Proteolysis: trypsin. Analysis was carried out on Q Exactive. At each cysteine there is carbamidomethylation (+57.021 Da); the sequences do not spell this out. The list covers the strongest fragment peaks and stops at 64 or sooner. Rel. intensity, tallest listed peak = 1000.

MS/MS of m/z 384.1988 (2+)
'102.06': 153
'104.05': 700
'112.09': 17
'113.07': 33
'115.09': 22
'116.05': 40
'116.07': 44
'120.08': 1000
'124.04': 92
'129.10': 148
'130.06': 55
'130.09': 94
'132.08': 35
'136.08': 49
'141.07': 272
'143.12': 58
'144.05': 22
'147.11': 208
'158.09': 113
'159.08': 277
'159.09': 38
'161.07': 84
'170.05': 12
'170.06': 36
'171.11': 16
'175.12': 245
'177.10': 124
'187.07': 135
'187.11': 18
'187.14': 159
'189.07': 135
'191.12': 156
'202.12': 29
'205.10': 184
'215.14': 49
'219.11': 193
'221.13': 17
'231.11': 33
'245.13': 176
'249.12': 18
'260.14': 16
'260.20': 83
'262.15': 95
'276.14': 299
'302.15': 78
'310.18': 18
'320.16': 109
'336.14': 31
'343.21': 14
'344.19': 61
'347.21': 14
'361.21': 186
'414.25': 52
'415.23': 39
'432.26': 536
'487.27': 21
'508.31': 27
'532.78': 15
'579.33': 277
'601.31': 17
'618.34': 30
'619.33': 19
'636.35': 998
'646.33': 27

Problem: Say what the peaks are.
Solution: 175.12 = y1 +R, 262.15 = y2 +S, 432.26 = y4 +AV, 579.33 = y5 +F, 636.35 = y6 +G, 189.07 = b2 +MG, 336.14 = b3 +F, 158.09 = y1-NH3, 245.13 = y2-NH3, 343.21 = y3-H2O, 344.19 = y3-NH3, 414.25 = y4-H2O, 415.23 = y4-NH3, 618.34 = y6-H2O, 619.33 = y6-NH3, 161.07 = a2, 143.12 = internal AV-CO, 171.11 = internal AV, 177.10 = internal GF-CO, 187.11 = internal VS, 191.12 = internal FA-CO, 205.10 = internal GF, 219.11 = internal FA, 276.14 = internal GFA, 104.05 = immonium M, 112.09 = immonium R-NH3, 120.08 = immonium F

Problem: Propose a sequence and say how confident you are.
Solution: MGFAVSR [99%]

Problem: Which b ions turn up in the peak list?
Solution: b2 and b3.